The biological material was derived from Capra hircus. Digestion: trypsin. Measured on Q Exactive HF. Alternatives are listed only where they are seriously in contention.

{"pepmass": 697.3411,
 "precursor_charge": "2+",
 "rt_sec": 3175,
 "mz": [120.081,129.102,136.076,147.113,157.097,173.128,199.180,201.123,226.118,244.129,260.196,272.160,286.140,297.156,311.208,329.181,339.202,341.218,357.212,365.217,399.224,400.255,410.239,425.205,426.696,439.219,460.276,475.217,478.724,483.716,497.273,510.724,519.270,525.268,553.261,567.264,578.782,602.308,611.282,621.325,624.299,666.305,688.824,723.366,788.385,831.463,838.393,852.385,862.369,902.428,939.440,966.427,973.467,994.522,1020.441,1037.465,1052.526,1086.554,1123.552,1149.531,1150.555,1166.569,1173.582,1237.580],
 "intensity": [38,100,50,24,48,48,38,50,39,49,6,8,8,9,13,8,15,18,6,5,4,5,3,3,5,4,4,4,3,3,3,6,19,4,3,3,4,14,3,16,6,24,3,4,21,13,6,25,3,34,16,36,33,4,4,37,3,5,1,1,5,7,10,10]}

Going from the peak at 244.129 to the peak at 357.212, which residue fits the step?
Gap of 113.083 observed, consistent with residue mass 113.084 for leucine or isoleucine (L/I).

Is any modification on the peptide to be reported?
Yes. Reportable: oxidation on M8 and carbamidomethylation on C9.

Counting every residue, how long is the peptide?
Number of residues: 12.

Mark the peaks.
- y4+, 519.270
- y5+ +M(ox), 666.305
- y6+ +W, 852.385
- y6++, 426.696
- y7+ +N, 966.427
- y7++, 483.716
- y8+ +A, 1037.465
- y9+ +L, 1150.555
- y10+ +S, 1237.580
- b2+ +GV, 157.097
- b3+ +S, 244.129
- b4+ +L, 357.212
- y5-CH4SO+, 602.308
- y6-CH4SO+, 788.385
- y7-CH4SO+, 902.428
- y8-CH4SO+, 973.467
- y8-NH3+, 1020.441
- y8-NH3++, 510.724
- y9-CH4SO+, 1086.554
- y9-NH3++, 567.264
- y10-CH4SO+, 1173.582
- b3-H2O+, 226.118
- b4-H2O+, 339.202
- b5-H2O+, 410.239
- b6-NH3+, 525.268
- a2+, 129.102
- parent-NH3++, 688.824
- int(SL-CO), 173.128
- int(SL), 201.123
- int(SLA), 272.160

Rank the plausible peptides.
GVSLANWM(ox)C(cam)LAR
Assignment confidence: confident
Alternative assignments: -